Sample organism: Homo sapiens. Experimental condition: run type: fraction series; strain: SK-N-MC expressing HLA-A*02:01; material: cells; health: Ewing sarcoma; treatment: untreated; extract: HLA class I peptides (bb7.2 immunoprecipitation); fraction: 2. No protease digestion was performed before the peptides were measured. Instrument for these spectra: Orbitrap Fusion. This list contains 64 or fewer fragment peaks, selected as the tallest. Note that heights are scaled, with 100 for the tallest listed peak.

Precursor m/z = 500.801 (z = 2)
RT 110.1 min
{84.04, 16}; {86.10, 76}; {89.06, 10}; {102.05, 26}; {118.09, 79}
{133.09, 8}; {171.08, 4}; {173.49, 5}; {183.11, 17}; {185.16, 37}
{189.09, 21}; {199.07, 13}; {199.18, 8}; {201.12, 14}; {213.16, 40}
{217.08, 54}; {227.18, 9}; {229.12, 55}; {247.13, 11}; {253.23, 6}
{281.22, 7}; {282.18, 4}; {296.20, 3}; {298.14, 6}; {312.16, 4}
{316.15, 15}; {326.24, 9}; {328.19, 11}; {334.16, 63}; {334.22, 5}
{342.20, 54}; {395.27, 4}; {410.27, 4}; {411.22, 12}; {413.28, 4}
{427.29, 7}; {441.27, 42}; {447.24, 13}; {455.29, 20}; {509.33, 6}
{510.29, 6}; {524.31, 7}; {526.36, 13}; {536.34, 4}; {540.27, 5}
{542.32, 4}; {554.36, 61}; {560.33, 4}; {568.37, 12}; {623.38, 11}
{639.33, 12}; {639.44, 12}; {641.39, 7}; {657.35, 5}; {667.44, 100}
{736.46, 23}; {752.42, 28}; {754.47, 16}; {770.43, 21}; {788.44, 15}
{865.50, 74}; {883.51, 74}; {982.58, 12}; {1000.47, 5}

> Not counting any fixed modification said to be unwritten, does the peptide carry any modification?
No, there is none to report.

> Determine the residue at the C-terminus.
V, valine.

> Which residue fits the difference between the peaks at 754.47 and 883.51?
The match is glutamate (E): gap 129.04, residue mass 129.04.

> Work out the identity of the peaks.
667.44 b6; 118.09 y1; 86.10 imm L/I; 883.51 b8; 865.50 b8-H2O; 334.16 y3; 554.36 b5; 229.12 y2-H2O; 342.20 internal LLD; 217.08 internal SE; 441.27 b4; 213.16 b2; 185.16 a2; 102.05 imm E; 736.46 b7-H2O; 770.43 y7-H2O; 189.09 internal SE-CO; 455.29 internal LLDL; 183.11 internal IS-H2O; 84.04 imm E-H2O; 754.47 b7; 316.15 y3-H2O; 788.44 y7; 201.12 internal IS; 199.07 internal SE-H2O; 447.24 y4; 526.36 a5; 639.44 a6; 247.13 y2; 326.24 b3; 227.18 internal LL; 199.18 internal LL-CO; 657.35 y6-H2O; 542.32 y5-H2O; 536.34 b5-H2O; 560.33 y5; 413.28 a4

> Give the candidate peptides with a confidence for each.
VLLDLISEV
Est. probability: 99%